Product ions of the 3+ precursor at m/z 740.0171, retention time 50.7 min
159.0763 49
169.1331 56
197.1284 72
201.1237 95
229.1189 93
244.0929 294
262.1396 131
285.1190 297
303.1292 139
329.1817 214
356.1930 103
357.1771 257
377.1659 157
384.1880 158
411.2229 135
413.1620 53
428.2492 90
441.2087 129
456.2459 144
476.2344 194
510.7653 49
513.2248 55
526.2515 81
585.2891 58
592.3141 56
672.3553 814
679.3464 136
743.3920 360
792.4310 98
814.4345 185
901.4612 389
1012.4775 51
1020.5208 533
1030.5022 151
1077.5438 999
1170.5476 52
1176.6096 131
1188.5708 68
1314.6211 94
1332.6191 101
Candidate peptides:
- GADLVEDSVGSGTESAAPVVDDK, confident, 99%
Mass error: +0.5 ppm; Matched intensity: 60%; Bonds covered: 14 of 22; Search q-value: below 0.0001; Precursor neutral mass: 2217.029 Da
Fragment annotation: 262.1396 y2; 377.1659 y3; 476.2344 y4; 672.3553 y6; 743.3920 y7; 814.4345 y8; 901.4612 y9; 1030.5022 y10; 1188.5708 y12; 1332.6191 y14; 244.0929 b3; 357.1771 b4; 456.2459 b5; 585.2891 b6; 1314.6211 y14-H2O; 329.1817 a4; 428.2492 a5; 159.0763 internal GT; 169.1331 internal PV-CO; 197.1284 internal PV; 201.1237 internal DL-CO; 229.1189 internal DL; 303.1292 internal GSGT; 411.2229 internal PVVD; 526.2515 internal PVVDD

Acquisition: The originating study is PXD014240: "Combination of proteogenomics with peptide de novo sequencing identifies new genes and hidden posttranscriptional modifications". Organism of origin: Sordaria macrospora. Experimental condition: strain: R19027 (wild type); genotype: wild type; genome: PRJNA391581; material: mycelium; time: 7 days; medium: BMM liquid medium; method: trypsin digestion, pH 8. Proteins were subjected to digestion with trypsin.